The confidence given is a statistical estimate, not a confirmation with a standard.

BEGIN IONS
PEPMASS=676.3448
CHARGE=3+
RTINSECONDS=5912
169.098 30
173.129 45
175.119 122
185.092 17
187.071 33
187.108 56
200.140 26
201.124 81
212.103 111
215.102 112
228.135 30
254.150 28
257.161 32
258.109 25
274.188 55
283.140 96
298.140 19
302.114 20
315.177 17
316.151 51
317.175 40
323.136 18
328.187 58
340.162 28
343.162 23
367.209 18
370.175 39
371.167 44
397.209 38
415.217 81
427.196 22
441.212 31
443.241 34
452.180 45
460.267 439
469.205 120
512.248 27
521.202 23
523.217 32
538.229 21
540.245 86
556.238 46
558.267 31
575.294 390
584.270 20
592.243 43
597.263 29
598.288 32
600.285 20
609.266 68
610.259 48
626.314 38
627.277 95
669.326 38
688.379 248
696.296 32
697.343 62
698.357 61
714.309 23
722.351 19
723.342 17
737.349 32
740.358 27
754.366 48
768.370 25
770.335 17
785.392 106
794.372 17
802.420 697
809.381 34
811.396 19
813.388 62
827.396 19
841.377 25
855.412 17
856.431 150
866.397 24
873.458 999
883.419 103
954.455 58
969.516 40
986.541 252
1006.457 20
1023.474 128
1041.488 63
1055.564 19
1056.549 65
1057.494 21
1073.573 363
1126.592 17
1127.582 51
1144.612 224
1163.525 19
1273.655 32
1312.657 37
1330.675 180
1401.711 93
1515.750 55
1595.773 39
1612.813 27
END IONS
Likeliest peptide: VDISPNAGEASLANLDWVR, probability 99%
Calculated monoisotopic mass: 2026.0120 Da; Precursor error: +0.3 ppm; Backbone bonds with an ion: 17 of 18; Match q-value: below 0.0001; Observed mass: 2026.013 Da; Order not shown by the fragments: V1-D2
Peak identities:
int. IS-28	173.129
y1	175.119
int. SP	185.092
int. GE	187.071
a2	187.108
int. NL-28	200.140
int. IS	201.124
int. PN	212.103
b2	215.102
int. NL	228.135
y2-17	257.161
int. AGE	258.109
y2	274.188
int. PNA	283.140
int. DIS-18	298.140
int. DW	302.114
int. DIS	316.151
b3	328.187
int. PNAG	340.162
int. NLD	343.162
int. SPNA	370.175
b4-18	397.209
b4	415.217
y3-17	443.241
y3	460.267
int. PNAGE	469.205
int. PNAGEA	540.245
y4-17	558.267
y4	575.294
b6	626.314
y5	688.379
b8-17	737.349
b8	754.366
y6-17	785.392
y6	802.420
y7-17	856.431
b9-17	866.397
y7	873.458
b9	883.419
b10	954.455
y8-17	969.516
y8	986.541
b11-18	1023.474
b11	1041.488
y9-18	1055.564
y9-17	1056.549
y9	1073.573
y10-18	1126.592
y10-17	1127.582
y10	1144.612
y11	1273.655
y12-18	1312.657
y12	1330.675
y13	1401.711
y14	1515.750
y15-17	1595.773
y15	1612.813

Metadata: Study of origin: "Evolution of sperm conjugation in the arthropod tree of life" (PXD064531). Proteolysis was carried out with trypsin. Spectra were acquired on Orbitrap Fusion Lumos.